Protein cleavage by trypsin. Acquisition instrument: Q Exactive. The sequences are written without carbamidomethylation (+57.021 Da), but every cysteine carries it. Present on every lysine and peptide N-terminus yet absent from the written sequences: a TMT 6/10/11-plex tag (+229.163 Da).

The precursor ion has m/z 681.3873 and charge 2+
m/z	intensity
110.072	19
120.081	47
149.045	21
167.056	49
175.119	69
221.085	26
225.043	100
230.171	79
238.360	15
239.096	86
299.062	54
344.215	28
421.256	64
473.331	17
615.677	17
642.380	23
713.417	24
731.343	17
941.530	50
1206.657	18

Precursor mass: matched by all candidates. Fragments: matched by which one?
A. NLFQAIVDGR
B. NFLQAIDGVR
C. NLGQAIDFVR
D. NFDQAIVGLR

C, NLGQAIDFVR. b and y ions that find a matching peak: 2 for A, 2 for B, 6 for C and 2 for D.

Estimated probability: 0.99
Fragment assignments: imm F (120.081), y(1) (175.119), whole tag (230.171), b(1) (344.215), y(3) (421.256), b(4) (642.380), b(5) (713.417), b(7) (941.530)